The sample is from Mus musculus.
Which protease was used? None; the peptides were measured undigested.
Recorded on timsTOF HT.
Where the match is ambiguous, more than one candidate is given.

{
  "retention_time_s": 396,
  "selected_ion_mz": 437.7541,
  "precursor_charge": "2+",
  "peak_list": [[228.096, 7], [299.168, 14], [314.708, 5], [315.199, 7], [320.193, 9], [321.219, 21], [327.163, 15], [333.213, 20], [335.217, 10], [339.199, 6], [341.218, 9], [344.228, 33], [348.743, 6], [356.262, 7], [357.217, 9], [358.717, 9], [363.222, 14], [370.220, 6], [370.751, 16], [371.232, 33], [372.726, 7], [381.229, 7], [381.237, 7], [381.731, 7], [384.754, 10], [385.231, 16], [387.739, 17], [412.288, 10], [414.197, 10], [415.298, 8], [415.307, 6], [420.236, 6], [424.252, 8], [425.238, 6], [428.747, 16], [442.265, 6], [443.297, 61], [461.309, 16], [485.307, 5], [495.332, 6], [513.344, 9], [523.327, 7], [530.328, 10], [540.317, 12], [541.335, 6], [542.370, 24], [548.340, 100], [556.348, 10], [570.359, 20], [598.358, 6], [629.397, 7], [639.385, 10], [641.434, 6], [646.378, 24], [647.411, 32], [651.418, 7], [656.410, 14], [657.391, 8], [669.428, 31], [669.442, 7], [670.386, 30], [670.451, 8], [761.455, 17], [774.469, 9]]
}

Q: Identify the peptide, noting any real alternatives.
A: [+42.0106]-ANVSKKVS
Match confidence: 99%
Lower-ranked matches: nothing close

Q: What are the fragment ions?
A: 228.10 [b2]; 299.17 [a3]; 315.20 [y3-H2O]; 327.16 [b3]; 333.21 [y3]; 344.23 [int. SKK]; 356.26 [int. KKV]; 381.23 [y7^2]; 385.23 [b7^2]; 414.20 [b4]; 428.75 [p-H2O^2]; 443.30 [y4-H2O]; 461.31 [y4]; 530.33 [y5-H2O]; 548.34 [y5]; 629.40 [y6-H2O]; 647.41 [y6]; 670.39 [b6]; 761.46 [y7]

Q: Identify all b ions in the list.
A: b2, b3, b4, b6 and b7.